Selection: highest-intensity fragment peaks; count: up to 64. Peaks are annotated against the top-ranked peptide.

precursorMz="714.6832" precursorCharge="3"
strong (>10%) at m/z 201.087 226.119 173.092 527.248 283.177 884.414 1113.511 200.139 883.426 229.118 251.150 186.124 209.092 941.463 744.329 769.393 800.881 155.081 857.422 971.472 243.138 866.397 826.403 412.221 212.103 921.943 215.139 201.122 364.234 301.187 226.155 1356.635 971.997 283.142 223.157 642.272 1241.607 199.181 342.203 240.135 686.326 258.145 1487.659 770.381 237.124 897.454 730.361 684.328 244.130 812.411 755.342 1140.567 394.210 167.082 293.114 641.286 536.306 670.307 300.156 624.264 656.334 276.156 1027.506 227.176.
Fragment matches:
* 276.156 = y2 +EK
* 536.306 = y4 +FL
* 812.411 = y6 +FE
* 941.463 = y7 +E
* 1113.511 = y9 +GD
* 1241.607 = y10 +K
* 1356.635 = y11 +D
* 1487.659 = y12 +M
* 744.329 = y12²⁺
* 800.881 = y13²⁺ +I
* 857.422 = y14²⁺ +L
* 921.943 = y15²⁺ +E
* 971.472 = y16²⁺ +V
* 201.087 = b2 +AE
* 300.156 = b3 +V
* 258.145 = y2-H2O
* 670.307 = y11-NH3²⁺
* 883.426 = b8-H2O
* 173.092 = a2
* 342.203 = internal VEL
First choice: AEVELIMDKGDEFEFLEK - high, 99%
Modified residues: none
Formula: C96H148N20O33S
Monoisotopic mass: 2141.0238 Da
Precursor mass error: +1.8 ppm
Source protein: E3 ubiquitin/ISG15 ligase TRIM25 (Trim25, Q61510)
Protein positions: 292-309
Stretches of unproven order: A1-E2, G10-D11, F13-E14, F15-L16, E17-K18

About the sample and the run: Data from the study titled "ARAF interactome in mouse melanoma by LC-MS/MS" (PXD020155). The sample was obtained from Mus musculus. Protease for the digest: trypsin. The measurements used Q Exactive HF-X as the mass spectrometer and HCD for fragmentation.